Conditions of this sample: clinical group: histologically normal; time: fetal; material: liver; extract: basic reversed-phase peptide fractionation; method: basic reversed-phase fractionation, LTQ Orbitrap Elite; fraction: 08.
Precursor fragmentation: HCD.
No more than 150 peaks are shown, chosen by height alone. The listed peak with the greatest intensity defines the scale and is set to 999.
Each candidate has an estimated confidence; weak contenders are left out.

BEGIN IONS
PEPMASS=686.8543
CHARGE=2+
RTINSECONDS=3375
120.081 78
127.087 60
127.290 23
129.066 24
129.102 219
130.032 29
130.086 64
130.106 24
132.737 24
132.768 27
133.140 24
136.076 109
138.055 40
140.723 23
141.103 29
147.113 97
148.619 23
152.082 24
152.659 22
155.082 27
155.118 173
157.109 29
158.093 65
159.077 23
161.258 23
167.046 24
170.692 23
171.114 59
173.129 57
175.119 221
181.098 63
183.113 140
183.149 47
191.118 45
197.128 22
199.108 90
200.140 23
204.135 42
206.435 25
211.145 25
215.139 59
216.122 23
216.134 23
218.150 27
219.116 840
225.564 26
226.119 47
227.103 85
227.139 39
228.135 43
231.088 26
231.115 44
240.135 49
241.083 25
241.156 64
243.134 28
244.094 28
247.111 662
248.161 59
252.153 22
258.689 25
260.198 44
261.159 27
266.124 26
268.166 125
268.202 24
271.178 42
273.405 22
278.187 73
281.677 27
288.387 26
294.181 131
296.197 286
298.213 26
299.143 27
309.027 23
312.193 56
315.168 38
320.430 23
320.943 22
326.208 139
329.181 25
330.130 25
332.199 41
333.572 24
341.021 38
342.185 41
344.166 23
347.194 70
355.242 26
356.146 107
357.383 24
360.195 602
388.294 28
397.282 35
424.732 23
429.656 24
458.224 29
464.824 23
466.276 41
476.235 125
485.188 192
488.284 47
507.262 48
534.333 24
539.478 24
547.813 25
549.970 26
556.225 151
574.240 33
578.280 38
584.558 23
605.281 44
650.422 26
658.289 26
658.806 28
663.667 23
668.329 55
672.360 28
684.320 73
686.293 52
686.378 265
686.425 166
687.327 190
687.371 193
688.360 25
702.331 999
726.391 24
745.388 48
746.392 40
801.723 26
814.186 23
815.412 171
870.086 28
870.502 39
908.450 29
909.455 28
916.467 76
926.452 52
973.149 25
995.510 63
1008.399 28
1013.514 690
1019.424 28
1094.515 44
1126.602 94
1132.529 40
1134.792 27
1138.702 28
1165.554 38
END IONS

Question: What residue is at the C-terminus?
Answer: K (lysine).

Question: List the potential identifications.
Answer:
* M(+15.99)VLPTIPEEEAK - almost certain

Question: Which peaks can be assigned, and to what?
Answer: 147.11 -> y1, 218.15 -> y2, 347.19 -> y3, 476.24 -> y4, 605.28 -> y5, 702.33 -> y6, 815.41 -> y7, 916.47 -> y8, 1013.51 -> y9, 507.26 -> y9++, 1126.60 -> y10, 247.11 -> b2, 360.20 -> b3, 129.10 -> y1-H2O, 130.09 -> y1-NH3, 200.14 -> y2-H2O, 329.18 -> y3-H2O, 458.22 -> y4-H2O, 684.32 -> y6-H2O, 995.51 -> y9-H2O, 183.11 -> b2-CH4SO, 296.20 -> b3-CH4SO, 342.19 -> b3-H2O, 219.12 -> a2, 332.20 -> a3, 171.11 -> internal-PT-CO, 181.10 -> internal-PT-H2O, 183.15 -> internal-LP-CO, 197.13 -> internal-TI-H2O, 199.11 -> internal-PT, 211.15 -> internal-LP, 215.14 -> internal-TI, 227.10 -> internal-PE, 294.18 -> internal-LPT-H2O, 312.19 -> internal-LPT, 330.13 -> internal-EEA, 356.15 -> internal-PEE, 485.19 -> internal-PEEE, 556.23 -> internal-PEEEA, 130.11 -> y1-H2O isotope

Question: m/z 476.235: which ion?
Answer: The m/z 476.235 peak is y4, meaning the last 4 residues (EEAK), charge 1+.